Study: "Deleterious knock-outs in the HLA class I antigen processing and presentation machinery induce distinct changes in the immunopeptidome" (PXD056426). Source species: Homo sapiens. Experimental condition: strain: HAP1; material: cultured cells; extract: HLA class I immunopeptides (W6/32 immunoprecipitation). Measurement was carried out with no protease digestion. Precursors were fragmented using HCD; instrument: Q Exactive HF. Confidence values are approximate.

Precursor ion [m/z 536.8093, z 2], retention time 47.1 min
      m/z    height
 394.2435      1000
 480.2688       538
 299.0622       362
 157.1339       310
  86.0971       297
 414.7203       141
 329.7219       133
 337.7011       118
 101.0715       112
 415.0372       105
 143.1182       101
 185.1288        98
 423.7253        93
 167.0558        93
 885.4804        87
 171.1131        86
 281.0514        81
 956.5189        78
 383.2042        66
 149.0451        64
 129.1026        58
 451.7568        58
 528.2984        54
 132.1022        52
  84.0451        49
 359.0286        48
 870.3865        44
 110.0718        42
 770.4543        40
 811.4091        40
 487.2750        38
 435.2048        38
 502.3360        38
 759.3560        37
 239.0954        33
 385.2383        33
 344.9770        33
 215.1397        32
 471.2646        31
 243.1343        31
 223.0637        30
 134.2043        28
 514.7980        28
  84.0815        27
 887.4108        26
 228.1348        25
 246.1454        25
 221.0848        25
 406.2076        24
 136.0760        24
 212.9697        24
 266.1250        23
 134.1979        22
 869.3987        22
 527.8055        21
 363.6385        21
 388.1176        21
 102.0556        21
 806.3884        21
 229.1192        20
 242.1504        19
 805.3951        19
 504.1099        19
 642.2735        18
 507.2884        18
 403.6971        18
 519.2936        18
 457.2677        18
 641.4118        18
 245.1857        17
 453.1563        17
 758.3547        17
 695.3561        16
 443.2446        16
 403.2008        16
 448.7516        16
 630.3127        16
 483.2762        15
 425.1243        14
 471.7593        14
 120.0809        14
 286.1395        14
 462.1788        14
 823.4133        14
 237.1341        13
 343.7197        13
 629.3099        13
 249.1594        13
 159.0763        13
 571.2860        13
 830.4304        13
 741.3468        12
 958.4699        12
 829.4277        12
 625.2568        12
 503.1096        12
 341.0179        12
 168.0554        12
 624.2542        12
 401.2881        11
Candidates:
1. VADERTRIL (prob. 99%)
PTMs: none | Molecular formula: C45H81N15O15 | Theoretical neutral mass: 1071.6037 Da | Share of listed intensity explained: 43% | Bond coverage: 8 of 8 | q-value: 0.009 | Protein match: Phospholipid-transporting ATPase ABCA3 (ABCA3, Q99758) | Position in protein: 1361-1369 | Organism: Homo sapiens | Precursor neutral mass: 1071.604 Da | Order not shown by the fragments: none
Peak assignments: 84.0451 = imm E-18; 86.0971 = imm L/I; 102.0556 = imm E; 132.1022 = y1; 143.1182 = a2; 171.1131 = b2; 245.1857 = y2; 286.1395 = b3; 329.7219 = y5^2; 385.2383 = y6-18^2; 394.2435 = y6^2; 401.2881 = y3; 406.2076 = b7-17^2; 414.7203 = b7^2; 443.2446 = y7-17^2; 451.7568 = y7^2; 471.2646 = b8^2; 487.2750 = y8^2; 502.3360 = y4; 527.8055 = precursor-18^2; 528.2984 = precursor-17^2; 571.2860 = b5; 641.4118 = y5-17; 770.4543 = y6-17; 811.4091 = b7-17; 885.4804 = y7-17; 956.5189 = y8-17